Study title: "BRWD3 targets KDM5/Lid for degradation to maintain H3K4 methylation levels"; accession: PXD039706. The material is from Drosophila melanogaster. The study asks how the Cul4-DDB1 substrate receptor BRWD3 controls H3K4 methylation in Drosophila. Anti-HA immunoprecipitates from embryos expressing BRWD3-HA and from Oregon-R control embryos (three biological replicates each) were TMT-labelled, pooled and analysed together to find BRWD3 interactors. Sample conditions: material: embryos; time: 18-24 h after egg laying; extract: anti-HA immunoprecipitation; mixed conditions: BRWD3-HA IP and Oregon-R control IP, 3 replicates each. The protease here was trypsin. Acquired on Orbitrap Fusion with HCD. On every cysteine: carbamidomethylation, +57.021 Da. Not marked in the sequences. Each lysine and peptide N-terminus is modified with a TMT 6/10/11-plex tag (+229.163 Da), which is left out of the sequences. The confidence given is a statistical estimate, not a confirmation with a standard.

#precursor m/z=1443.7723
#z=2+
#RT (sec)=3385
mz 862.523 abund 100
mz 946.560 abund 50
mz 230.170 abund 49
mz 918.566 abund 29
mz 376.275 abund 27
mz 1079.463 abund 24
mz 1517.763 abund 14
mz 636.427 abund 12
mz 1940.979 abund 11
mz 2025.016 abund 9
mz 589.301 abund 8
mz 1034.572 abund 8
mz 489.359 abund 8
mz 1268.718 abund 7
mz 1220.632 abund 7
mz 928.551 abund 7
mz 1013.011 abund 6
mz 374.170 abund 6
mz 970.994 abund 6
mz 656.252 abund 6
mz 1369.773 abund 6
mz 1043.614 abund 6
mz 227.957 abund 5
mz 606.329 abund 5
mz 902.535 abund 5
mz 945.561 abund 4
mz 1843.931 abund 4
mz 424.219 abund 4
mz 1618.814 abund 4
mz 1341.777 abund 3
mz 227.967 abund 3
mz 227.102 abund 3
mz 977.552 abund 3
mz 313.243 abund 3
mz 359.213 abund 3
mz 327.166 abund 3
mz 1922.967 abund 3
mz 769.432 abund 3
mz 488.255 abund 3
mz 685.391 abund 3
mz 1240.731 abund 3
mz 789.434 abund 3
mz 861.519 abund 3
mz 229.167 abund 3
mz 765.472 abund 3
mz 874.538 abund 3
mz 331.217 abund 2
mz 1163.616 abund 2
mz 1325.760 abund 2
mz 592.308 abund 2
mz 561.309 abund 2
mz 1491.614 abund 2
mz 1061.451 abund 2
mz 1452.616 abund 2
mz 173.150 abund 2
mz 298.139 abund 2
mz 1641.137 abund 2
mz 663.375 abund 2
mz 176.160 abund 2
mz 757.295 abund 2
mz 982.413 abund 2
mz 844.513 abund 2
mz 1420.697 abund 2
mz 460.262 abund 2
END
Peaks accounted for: y1 (376.28), y2 (489.36), y3 (636.43), y4 (765.47), y5 (862.52), y6 (977.55), y7 (1034.57), y8 (1163.62), y9 (1220.63), y12 (1517.76), y13 (1618.81), y15 (1843.93), y16 (1940.98), y16++ (970.99), b1 (359.21), b2 (488.26), b3 (589.30), b4 (946.56), b5 (1043.61), b7 (1268.72), b8 (1369.77), b10++ (769.43), b15 (2025.02), b15++ (1013.01), y5-H2O (844.51), y16-H2O (1922.97), b4-H2O (928.55), a1 (331.22), a2 (460.26), a3 (561.31), a4 (918.57), a7 (1240.73), a8 (1341.78), int PE (227.10), int PAE (298.14), int PQT (327.17), int PEF (374.17), int PPQT (424.22), int PPQTPA (592.31), tag ion (230.17)
Call: EETKPPQTPAEGEGDPEFIK, secure, 99%
Theoretical neutral mass: 2885.5267 Da
Precursor error: +1.2 ppm
Intensity explained: 82%
Bonds covered: 17 of 19
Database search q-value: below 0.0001
Order not shown by the fragments: P6-Q7, P9-A10